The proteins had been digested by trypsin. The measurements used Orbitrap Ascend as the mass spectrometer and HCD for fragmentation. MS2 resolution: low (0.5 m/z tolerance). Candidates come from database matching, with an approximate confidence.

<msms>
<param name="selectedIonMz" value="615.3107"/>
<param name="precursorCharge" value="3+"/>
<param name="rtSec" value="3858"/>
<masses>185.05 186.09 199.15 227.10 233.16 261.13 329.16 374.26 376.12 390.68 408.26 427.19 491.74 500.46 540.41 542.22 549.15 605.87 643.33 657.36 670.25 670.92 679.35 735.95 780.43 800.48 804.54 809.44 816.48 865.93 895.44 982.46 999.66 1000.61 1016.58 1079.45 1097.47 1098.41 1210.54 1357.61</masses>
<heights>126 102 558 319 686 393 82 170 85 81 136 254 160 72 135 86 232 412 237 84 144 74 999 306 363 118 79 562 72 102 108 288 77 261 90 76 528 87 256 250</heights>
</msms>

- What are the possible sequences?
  {"ILFIFIDSDHTDNQR[Label:13C(6)15N(4)]": "99%"}

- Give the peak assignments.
  y1 185.05, a2 199.15, b2 227.10, b3 374.26, y6²⁺ 390.68, y3 427.19, y8²⁺ 491.74, y9-H2O²⁺ or y13³⁺ 540.41, y4 542.22, y9²⁺ 549.15, y10²⁺ 605.87, y5 643.33, y11-H2O²⁺ 670.25, y11²⁺ 679.35, y12²⁺ 735.95, y6 780.43, y13-H2O²⁺ 800.48, y13²⁺ 809.44, y14²⁺ 865.93, y7 895.44, y8 982.46, y9-H2O 1079.45, y9 1097.47, y9 M+1 1098.41, y10 1210.54, y11 1357.61

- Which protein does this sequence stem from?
  Protein disulfide-isomerase (P4HB, P07237), residues 286 to 300.

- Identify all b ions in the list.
  b2 and b3.

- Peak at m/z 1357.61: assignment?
  m/z 1357.61 is identified as y11, representing the last 11 residues (FIDSDHTDNQR), charge 1+.

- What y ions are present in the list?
  y1, y3, y4, y5, y6, y7, y8, y9, y10, y11, y12, y13 and y14.